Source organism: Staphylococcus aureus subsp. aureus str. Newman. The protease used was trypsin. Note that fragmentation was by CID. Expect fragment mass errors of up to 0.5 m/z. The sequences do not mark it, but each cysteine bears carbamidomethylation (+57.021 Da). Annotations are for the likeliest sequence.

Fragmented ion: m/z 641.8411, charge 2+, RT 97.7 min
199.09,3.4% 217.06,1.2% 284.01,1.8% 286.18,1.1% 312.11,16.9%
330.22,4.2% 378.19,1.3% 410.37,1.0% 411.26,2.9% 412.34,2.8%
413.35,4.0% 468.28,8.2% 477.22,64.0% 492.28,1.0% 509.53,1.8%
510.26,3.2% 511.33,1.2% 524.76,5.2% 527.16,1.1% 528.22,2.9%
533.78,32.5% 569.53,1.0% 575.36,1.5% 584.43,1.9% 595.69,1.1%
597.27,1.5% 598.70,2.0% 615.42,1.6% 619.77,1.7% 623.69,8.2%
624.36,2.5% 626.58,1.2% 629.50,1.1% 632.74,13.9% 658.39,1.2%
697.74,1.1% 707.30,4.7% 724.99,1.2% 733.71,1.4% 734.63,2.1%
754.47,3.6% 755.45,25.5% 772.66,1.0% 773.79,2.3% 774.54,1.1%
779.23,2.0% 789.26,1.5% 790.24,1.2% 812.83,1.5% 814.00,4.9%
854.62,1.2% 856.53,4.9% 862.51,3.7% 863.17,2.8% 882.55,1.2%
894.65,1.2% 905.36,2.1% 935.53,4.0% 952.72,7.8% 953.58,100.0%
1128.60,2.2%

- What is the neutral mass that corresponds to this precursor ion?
  It is 1281.668 Da, since (m/z − 1.00728) × 2 gives that value.

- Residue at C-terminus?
  Residue: lysine (K).

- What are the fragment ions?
  755.45,y6
856.53,y7
953.58,y8
477.22,y8(2+)
533.78,y9(2+)
330.22,b3
528.22,b5
1128.60,b10
935.53,y8-H2O
468.28,y8-H2O(2+)
199.09,b2-H2O
312.11,b3-H2O
510.26,b5-H2O
754.47,b7-H2O
632.74,precursor-H2O(2+)

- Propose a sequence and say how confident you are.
  DTLPTPFENIK[Label:13C(6)15N(2)] (confidence 0.99)

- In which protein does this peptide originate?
  Small ribosomal subunit protein bS1 (rpsA, Q99U14), residues 263 to 273.

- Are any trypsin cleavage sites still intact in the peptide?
  Count: 0.

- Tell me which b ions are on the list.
  b3, b5 and b10.

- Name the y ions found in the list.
  y6, y7, y8 and y9.